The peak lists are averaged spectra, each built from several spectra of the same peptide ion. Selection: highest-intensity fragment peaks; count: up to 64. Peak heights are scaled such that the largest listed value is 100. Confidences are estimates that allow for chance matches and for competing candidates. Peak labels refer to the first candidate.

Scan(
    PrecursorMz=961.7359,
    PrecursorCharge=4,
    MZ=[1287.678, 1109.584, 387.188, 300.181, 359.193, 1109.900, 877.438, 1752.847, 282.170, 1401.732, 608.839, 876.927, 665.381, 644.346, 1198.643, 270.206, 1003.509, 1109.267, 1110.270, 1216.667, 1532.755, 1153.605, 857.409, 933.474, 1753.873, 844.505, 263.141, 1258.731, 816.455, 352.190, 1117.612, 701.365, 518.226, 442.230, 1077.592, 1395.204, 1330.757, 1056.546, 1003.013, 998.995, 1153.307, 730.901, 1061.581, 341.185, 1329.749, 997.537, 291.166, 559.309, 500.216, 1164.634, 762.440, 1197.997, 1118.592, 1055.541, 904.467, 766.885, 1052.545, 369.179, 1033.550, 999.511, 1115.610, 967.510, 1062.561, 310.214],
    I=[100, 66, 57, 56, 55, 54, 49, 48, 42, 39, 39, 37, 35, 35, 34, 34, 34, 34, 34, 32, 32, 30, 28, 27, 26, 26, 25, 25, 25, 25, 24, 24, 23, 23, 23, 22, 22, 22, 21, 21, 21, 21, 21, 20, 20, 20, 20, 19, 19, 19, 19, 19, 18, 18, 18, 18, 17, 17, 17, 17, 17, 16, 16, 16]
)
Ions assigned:
mz,ion
291.166,y3
762.440,y7
1061.581,y10
1287.678,y12
644.346,y12(2+)
1401.732,y13
701.365,y13(2+)
1532.755,y14
766.885,y14(2+)
1752.847,y16
876.927,y16(2+)
933.474,y17(2+)
998.995,y18(2+)
1395.204,y26(2+)
1109.584,y31(3+)
387.188,b4
518.226,b5
1055.541,b10
369.179,b4-18
500.216,b5-18
359.193,a4
310.214,internal PVI
877.438,y16(2+) isotope
999.511,y18(2+) isotope
1056.546,b10 isotope
1109.900,y31(3+) isotope
1753.873,y16 isotope
Likeliest peptide: TDGLMPVIVQ[Deamidated]HAVSGEVLMLGYMNPEALDKTLESGK (0.90)
PTMs: deamidation on Q10 | Elemental formula: C168H275N41O55S3 | Theoretical neutral mass: 3842.9144 Da | Bond coverage: 12 of 35 | Protein's organism: Escherichia coli | Order not fixed by the main ion series: T1-L4, P6-Q10, H11-L18, G21-Y22, P25-E26, A27-D29, K30-E33, S34-K36

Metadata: The sample was taken from Escherichia coli. Fragmented by HCD.